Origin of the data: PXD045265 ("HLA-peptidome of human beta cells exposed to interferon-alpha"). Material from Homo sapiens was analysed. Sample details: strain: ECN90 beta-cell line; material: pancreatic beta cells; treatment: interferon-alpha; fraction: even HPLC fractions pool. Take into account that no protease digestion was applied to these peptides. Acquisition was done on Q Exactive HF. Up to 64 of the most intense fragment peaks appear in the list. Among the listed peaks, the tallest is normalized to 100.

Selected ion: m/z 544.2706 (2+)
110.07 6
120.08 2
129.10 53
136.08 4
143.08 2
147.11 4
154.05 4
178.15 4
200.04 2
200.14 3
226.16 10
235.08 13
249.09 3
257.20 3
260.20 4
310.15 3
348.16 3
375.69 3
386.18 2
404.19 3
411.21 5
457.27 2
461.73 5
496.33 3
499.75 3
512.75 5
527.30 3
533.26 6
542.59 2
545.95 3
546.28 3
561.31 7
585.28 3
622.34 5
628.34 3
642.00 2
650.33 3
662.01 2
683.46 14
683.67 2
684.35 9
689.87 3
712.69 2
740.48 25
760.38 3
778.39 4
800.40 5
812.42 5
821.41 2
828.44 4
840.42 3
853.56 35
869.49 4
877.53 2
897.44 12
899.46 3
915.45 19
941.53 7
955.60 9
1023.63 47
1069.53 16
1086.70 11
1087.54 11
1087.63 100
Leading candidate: ATHQFVHTF
ID confidence: 99%
Modifications: none
Mass error: +1.8 ppm
Species: Homo sapiens
Observed mass: 1086.527 Da
Assigned peaks: 404.19 -> y3; 650.33 -> y5; 778.39 -> y6; 915.45 -> y7; 310.15 -> b3; 585.28 -> b5; 684.35 -> b6; 821.41 -> b7; 411.21 -> b7++; 461.73 -> b8++; 386.18 -> y3-H2O; 760.38 -> y6-H2O; 897.44 -> y7-H2O; 499.75 -> y8-H2O++; 1087.54 -> p; 110.07 -> imm. H; 120.08 -> imm. F